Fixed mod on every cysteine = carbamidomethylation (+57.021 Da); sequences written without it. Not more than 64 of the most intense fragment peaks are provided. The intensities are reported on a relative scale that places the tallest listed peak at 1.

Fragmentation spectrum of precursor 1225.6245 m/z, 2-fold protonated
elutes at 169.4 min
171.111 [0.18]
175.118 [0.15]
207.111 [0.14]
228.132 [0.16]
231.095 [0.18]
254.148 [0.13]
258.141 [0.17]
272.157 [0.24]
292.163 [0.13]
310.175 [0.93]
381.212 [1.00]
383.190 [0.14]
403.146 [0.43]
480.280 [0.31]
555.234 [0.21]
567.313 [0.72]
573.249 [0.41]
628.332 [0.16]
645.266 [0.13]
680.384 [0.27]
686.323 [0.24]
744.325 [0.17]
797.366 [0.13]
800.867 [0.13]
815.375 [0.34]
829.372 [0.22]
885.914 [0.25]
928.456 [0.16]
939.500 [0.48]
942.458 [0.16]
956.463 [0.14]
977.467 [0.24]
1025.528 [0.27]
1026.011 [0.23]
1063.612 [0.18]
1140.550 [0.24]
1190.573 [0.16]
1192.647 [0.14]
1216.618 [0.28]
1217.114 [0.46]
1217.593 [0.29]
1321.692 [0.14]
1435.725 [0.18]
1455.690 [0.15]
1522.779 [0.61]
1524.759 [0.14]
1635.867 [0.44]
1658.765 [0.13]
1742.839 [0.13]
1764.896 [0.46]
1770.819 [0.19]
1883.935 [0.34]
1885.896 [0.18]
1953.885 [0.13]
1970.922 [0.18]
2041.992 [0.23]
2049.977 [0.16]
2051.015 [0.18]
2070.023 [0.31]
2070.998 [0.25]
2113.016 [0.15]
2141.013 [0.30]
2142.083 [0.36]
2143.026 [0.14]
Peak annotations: [(381.212, "y3"), (310.175, "y2"), (567.313, "y5"), (1522.779, "y13"), (939.500, "y16 2+"), (1217.114, "prec-NH3 2+"), (1764.896, "y15"), (1635.867, "y14"), (403.146, "int. TEGD"), (573.249, "b6"), (815.375, "b8"), (1883.935, "b17"), (480.280, "y4"), (2070.023, "b19"), (1216.618, "prec-H2O 2+"), (1025.528, "y18 2+"), (680.384, "y6"), (885.914, "b16 2+"), (686.323, "b7"), (977.467, "b18-NH3 2+"), (1140.550, "y20 2+"), (272.157, "b3"), (829.372, "b15 2+"), (555.234, "b6-H2O"), (1770.819, "b16"), (1063.612, "y9"), (171.111, "b2"), (1970.922, "b18"), (231.095, "int. TE"), (1435.725, "y12"), (258.141, "int. SVA"), (228.132, "int. NL"), (928.456, "b9"), (942.458, "b17 2+"), (383.190, "b4-H2O"), (1192.647, "y10"), (1321.692, "y11"), (292.163, "y2-H2O"), (1742.839, "a16"), (797.366, "b8-H2O"), (254.148, "b3-H2O")]
Peptide matches:
1. AVTEGDIELSNEERNLLSVAYK	99%
Mods: none; Intensity explained: 75%; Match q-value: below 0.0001; Protein's organism: Danio rerio; Observed mass: 2449.234 Da

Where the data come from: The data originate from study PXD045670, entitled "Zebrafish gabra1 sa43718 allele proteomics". Derived from Danio rerio. Experimental condition: material: whole brain homogenate. Enzymatic digestion was performed using trypsin. The experiment used Q Exactive as its mass spectrometer.